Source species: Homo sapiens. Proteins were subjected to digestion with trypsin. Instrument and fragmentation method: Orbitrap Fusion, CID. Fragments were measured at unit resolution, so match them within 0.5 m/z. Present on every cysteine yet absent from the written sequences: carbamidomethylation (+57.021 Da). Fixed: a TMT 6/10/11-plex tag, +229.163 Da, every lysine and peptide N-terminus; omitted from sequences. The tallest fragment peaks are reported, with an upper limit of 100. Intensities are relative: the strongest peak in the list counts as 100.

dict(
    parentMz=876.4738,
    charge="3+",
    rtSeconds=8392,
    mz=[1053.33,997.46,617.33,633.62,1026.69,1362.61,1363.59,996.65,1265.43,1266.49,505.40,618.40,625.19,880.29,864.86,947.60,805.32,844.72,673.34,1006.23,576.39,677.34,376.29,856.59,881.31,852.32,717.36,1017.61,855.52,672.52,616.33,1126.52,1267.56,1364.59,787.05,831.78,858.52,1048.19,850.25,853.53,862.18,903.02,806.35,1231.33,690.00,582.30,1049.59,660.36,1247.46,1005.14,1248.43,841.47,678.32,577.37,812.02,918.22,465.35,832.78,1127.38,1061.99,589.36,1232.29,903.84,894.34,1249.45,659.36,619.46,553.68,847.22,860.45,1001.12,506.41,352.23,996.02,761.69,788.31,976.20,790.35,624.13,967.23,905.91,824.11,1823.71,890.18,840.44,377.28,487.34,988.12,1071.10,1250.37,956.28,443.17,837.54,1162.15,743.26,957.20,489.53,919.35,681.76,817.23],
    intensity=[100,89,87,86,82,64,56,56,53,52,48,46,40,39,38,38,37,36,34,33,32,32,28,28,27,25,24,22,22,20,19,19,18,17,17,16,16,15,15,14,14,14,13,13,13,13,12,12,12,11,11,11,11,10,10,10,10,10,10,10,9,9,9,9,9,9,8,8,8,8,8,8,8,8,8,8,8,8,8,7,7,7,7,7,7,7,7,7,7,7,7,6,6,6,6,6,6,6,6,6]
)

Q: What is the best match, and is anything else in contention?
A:
1) TSLEGYPAGGSLPYSIQTAEK | confident, 99%

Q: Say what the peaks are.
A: 376.29 -> y(1), 505.40 -> y(2), 576.39 -> y(3), 677.34 -> y(4), 805.32 -> y(5), 918.22 -> y(6), 1265.43 -> y(9), 633.62 -> y(9)++, 690.00 -> y(10)++, 761.69 -> y(12)++, 790.35 -> y(13)++, 956.28 -> y(16)++, 660.36 -> b(4), 717.36 -> b(5), 880.29 -> b(6), 625.19 -> b(11)++, 1362.61 -> b(12), 681.76 -> b(12)++, 812.02 -> b(14)++, 855.52 -> b(15)++, 1026.69 -> b(18)++, 1061.99 -> b(19)++, 1126.52 -> b(20)++, 487.34 -> y(2)-H2O, 659.36 -> y(4)-H2O, 788.31 -> y(5)-NH3, 616.33 -> b(11)-H2O++, 903.02 -> b(16)-H2O++, 1017.61 -> b(18)-H2O++, 852.32 -> a(6), 377.28 -> y(1) iso1, 506.41 -> y(2) iso1, 577.37 -> y(3) iso1, 678.32 -> y(4) iso1, 806.35 -> y(5) iso1, 881.31 -> b(6) iso1, 919.35 -> y(6) iso1, 1266.49 -> y(9) iso1, 1363.59 -> b(12) iso1

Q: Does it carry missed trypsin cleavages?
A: Zero missed sites.

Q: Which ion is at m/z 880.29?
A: What appears at m/z 880.29 is b(6), namely the first 6 residues (TSLEGY), charge 1+.

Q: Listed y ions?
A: y1, y2, y3, y4, y5, y6, y9, y10, y12, y13 and y16.